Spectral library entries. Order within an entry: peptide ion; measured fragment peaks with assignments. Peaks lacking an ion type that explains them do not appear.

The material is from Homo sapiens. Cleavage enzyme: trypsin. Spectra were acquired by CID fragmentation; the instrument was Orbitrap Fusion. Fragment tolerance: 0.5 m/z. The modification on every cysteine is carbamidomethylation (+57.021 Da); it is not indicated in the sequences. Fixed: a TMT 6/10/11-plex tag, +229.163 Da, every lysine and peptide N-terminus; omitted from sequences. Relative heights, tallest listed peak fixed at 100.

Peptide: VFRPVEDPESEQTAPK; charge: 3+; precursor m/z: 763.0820
376.2 (6) [y(1)]
377.2 (2) [y(1) isotope]
473.4 (21) [y(2)]
474.4 (4) [y(2) isotope]
537.0 (100) [b(7)++]
544.4 (4) [y(3)]
645.5 (8) [y(4)]
650.1 (8) [b(9)++]
693.4 (4) [b(10)++]
773.6 (3) [y(5)]
822.1 (13) [b(12)++]
872.4 (8) [b(13)++]
899.2 (8) [b(14)-H2O++]
908.2 (15) [b(14)++]
989.5 (4) [y(7)]
1072.6 (5) [b(7)]
1073.7 (4) [b(7) isotope]
1215.7 (21) [y(9)]
1216.7 (12) [y(9) isotope]
P(correct): 99%

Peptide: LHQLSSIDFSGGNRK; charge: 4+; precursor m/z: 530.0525
304.6 (31) [b(3)++]
361.4 (21) [b(4)++]
376.3 (12) [y(1)]
480.3 (30) [b(2)]
481.4 (9) [b(2) isotope]
498.0 (48) [y(7)++]
555.5 (47) [y(8)++]
562.5 (8) [b(8)++]
608.3 (13) [b(3)]
611.9 (36) [y(9)++]
655.6 (56) [y(10)++]
699.1 (100) [y(11)++]
P(correct): 99%

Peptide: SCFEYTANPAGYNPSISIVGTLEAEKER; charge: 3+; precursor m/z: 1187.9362
477.2 (13) [b(2)]
552.4 (7) [y(7)++]
624.3 (9) [b(3)]
631.4 (16) [y(9)++]
681.0 (11) [y(10)++]
753.4 (31) [b(4)]
754.4 (9) [b(4) isotope]
844.5 (14) [y(5)-NH3]
861.4 (10) [y(5)]
916.4 (24) [b(5)]
917.3 (13) [b(5) isotope]
929.8 (54) [y(15)++]
986.8 (23) [y(16)++]
990.6 (12) [y(6)]
1017.5 (23) [b(6)]
1018.6 (13) [b(6) isotope]
1070.4 (20) [b(7)-H2O]
1088.5 (32) [b(7)]
1089.5 (18) [b(7) isotope]
1092.7 (7) [b(18)-H2O++]
1097.0 (41) [y(18)++]
1202.6 (100) [b(8)]
1203.6 (54) [b(8) isotope]
1238.0 (40) [y(21)++]
1243.8 (14) [y(9)-H2O]
1261.8 (73) [y(9)]
1262.7 (31) [y(9) isotope]
1273.4 (15) [y(22)++]
1324.0 (15) [y(23)++]
1360.8 (33) [y(10)]
1370.6 (28) [b(10)]
1371.6 (18) [b(10) isotope]
1427.7 (10) [b(11)]
1428.7 (11) [b(11) isotope]
1560.9 (42) [y(12)]
1561.9 (25) [y(12) isotope]
1590.8 (26) [b(12)]
1591.8 (15) [b(12) isotope]
1704.8 (37) [b(13)]
1705.7 (33) [b(13) isotope]
1760.9 (6) [y(14)]
1858.0 (13) [y(15)]
1859.1 (15) [y(15) isotope]
1972.0 (6) [y(16)]
1984.9 (7) [b(16)-NH3]
P(correct): 99%

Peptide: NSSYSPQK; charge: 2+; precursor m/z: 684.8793
316.2 (5) [a(1)]
344.2 (19) [b(1)]
376.3 (38) [y(1)]
377.3 (8) [y(1) isotope]
403.3 (9) [a(2)]
431.3 (17) [b(2)]
487.4 (4) [y(2)-NH3]
500.3 (11) [b(3)-H2O]
504.4 (12) [y(2)]
518.3 (39) [b(3)]
519.3 (8) [b(3) isotope]
601.4 (100) [y(3)]
602.4 (29) [y(3) isotope]
675.7 (54) [precursor-H2O++]
740.4 (11) [a(5)]
768.4 (62) [b(5)]
769.4 (26) [b(5) isotope]
851.5 (25) [y(5)]
852.5 (11) [y(5) isotope]
938.6 (21) [y(6)]
939.5 (8) [y(6) isotope]
993.5 (16) [b(7)]
1025.6 (33) [y(7)]
1026.5 (13) [y(7) isotope]
P(correct): 95%

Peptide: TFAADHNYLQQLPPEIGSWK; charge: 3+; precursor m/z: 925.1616
562.4 (3) [y(2)]
572.0 (24) [y(8)++]
575.5 (5) [b(8)++]
632.0 (2) [b(9)++]
696.1 (12) [b(10)++]
706.5 (5) [y(4)]
707.3 (3) [y(4) isotope]
760.2 (55) [b(11)++]
807.7 (11) [b(12)-H2O++]
816.7 (100) [b(12)++]
819.5 (3) [y(5)]
820.5 (1) [y(5) isotope]
978.1 (2) [b(15)++]
1034.8 (8) [b(16)++]
1045.6 (2) [y(7)]
1046.7 (2) [y(7) isotope]
1063.0 (2) [b(17)++]
1142.7 (60) [y(8)]
1143.7 (42) [y(8) isotope]
1255.8 (5) [y(9)]
1256.8 (3) [y(9) isotope]
1383.7 (3) [y(10)]
1384.8 (1) [y(10) isotope]
1631.9 (8) [b(12)]
1632.9 (3) [b(12) isotope]
P(correct): 99%